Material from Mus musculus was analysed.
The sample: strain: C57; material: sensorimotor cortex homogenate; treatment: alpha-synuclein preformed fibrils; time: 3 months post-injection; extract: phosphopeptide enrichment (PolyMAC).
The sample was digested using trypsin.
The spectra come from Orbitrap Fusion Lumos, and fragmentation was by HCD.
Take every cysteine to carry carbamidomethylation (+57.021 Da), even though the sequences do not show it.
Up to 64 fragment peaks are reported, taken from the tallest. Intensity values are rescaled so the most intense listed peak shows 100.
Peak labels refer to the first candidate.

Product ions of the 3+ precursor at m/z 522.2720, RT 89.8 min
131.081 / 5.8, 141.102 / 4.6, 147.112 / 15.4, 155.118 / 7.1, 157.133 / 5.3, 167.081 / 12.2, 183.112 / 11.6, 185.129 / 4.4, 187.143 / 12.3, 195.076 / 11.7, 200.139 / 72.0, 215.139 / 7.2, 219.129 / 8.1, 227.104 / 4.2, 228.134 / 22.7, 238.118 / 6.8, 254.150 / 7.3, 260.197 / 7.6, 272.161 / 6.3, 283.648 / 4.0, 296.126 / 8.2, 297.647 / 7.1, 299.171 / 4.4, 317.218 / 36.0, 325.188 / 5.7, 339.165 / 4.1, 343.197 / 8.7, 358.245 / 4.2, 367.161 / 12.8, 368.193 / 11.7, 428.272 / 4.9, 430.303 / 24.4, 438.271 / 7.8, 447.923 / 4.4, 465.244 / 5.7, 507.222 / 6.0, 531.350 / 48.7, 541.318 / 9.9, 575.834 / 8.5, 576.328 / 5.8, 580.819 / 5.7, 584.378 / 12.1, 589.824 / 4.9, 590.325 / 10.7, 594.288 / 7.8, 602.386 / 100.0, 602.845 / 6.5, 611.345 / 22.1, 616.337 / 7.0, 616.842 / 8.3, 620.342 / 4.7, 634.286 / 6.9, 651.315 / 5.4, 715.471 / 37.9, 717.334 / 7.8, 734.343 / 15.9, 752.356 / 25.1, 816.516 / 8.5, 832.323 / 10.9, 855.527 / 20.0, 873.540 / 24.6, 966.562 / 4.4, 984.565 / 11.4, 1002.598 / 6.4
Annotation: 147.112: y1, 260.197: y2, 317.218: y3, 430.303: y4, 531.350: y5, 602.386: y6, 715.471: y7, 816.516: y8, 873.540: y9, 228.134: b2, 299.171: b3, 584.378: y6-H2O, 855.527: y9-H2O, 428.272: y9-H2O++, 984.565: y10-H2O, 541.318: y11-H2O++, 368.193: b4-H3PO4, 465.244: b5-H3PO4, 594.288: b6-H3PO4, 651.315: b7-H3PO4, 752.356: b8-H3PO4, 832.323: b8-H2O, 200.139: a2, 157.133: LA-CO internal, 185.129: LA internal, 187.143: TL-CO internal, 215.139: TL internal, 227.104: PE internal, 254.150: GTL-H2O internal, 272.161: GTL internal, 343.197: GTLA internal
Candidates:
#1 NLAS[Phospho]PEGTLATLGLK: 99%
Modified residues: phosphorylation on S4 | Molecular formula: C65H114N17O25P | Precursor mass error: +2.1 ppm | Backbone bonds with an ion: 11 of 14 | Organism: Mus musculus | Measured neutral mass: 1563.794 Da | Residues the ladder does not order: N1-L2, S4-E6